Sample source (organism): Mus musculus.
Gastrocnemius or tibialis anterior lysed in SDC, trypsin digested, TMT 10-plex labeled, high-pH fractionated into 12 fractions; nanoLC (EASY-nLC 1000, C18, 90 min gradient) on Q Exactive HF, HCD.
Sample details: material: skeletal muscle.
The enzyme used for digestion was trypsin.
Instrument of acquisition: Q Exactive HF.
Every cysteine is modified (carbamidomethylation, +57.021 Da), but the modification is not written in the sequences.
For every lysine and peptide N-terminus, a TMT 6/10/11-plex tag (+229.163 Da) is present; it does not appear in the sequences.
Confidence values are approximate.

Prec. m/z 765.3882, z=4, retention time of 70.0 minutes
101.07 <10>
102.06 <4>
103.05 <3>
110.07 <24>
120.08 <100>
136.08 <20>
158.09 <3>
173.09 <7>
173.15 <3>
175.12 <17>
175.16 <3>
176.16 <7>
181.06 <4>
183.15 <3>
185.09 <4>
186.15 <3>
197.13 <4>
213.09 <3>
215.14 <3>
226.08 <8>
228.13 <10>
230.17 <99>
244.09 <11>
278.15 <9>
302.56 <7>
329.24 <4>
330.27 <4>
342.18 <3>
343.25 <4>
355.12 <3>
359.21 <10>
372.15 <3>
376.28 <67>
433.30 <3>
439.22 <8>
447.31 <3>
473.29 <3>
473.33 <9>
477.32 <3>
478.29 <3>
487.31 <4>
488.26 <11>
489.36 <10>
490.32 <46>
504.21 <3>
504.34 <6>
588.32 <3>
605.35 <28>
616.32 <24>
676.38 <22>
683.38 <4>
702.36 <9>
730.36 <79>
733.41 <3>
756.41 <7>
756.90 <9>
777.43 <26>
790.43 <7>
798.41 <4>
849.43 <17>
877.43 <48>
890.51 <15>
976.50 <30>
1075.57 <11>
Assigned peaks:
376.28	y1+ +K
490.32	y2+ +N
605.35	y3+ +D
676.38	y4+ +A
777.43	y5+ +T
890.51	y6+ +L
359.21	b1+ +E
488.26	b2+ +E
616.32	b3+ +Q
730.36	b4+ +N
877.43	b5+ +F
976.50	b6+ +V
1075.57	b7+ +V
473.29	y2-NH3+
798.41	y12-NH3++
588.32	a3+
702.36	a4+
849.43	a5+
173.09	int TA
197.13	int LT-H2O
215.14	int LT
226.08	int NE-H2O
228.13	int VQ
244.09	int NE
342.18	int VQN
372.15	int EQN
101.07	immonium Q
102.06	immonium E
120.08	immonium F
230.17	intact tag
Peptide call: EEQNFVVQNEINNM(ox)SFLTADNK 99%
PTMs: oxidation on M14
Chemical formula: C126[13C]8H210N32[15N]2O45S
Calculated monoisotopic mass: 3057.5119 Da
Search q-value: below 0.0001
Taxon: Mus musculus
Observed mass: 3057.524 Da
Order not fixed by the main ion series: Q8-F16